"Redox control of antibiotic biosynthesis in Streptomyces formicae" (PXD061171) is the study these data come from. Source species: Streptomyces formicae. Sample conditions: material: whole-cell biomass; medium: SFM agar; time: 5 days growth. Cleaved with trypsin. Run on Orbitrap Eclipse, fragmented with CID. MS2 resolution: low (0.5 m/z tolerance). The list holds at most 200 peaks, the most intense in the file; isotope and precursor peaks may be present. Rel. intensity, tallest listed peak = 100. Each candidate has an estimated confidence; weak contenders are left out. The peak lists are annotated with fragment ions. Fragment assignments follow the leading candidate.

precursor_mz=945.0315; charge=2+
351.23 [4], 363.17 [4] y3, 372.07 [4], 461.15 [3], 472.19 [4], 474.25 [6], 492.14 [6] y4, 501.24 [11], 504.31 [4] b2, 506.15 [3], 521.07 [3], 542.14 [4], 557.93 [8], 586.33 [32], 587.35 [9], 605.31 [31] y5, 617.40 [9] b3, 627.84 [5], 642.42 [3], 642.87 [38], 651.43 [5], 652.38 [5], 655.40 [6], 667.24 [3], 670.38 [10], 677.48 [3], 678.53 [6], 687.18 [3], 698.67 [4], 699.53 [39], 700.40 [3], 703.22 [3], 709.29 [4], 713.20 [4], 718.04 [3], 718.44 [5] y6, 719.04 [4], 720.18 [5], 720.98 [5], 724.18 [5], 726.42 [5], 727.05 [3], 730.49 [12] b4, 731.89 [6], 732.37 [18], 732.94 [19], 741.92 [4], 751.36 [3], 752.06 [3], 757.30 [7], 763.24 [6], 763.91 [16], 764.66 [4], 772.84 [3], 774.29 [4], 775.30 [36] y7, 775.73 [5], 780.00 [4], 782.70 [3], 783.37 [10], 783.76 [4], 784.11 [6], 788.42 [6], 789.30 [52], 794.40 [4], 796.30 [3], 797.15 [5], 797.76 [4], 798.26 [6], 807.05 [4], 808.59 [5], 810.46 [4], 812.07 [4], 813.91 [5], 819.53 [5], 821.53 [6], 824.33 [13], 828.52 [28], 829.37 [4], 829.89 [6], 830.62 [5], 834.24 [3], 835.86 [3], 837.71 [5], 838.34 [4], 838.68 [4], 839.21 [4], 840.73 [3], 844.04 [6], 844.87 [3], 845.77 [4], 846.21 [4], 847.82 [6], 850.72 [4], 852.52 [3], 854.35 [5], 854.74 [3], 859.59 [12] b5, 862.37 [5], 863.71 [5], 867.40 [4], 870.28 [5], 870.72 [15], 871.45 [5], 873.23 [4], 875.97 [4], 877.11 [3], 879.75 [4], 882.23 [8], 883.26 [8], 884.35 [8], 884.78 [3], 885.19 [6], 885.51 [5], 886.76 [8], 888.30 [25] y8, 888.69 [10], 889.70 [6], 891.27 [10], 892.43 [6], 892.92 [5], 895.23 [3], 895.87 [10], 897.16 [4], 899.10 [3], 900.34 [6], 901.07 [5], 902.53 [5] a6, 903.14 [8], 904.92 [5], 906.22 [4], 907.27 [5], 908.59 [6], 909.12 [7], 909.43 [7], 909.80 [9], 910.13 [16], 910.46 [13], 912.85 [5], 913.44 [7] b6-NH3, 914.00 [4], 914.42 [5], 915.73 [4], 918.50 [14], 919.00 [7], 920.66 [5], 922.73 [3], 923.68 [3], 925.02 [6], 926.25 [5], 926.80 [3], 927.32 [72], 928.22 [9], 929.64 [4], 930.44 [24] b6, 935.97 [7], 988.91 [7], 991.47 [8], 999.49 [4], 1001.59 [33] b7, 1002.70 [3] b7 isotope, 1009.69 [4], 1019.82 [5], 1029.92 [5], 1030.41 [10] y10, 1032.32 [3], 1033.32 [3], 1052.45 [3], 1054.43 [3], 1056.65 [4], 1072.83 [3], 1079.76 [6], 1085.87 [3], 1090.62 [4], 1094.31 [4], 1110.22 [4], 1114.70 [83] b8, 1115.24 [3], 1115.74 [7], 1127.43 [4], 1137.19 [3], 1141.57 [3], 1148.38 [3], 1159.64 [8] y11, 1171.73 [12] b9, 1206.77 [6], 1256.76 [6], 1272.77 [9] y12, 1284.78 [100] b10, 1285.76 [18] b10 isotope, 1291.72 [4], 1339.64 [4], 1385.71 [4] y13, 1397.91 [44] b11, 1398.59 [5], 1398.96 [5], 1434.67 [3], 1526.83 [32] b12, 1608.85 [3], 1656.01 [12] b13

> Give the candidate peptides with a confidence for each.
1) [TMTpro]-QALLEAALGLLEEQS [0.99]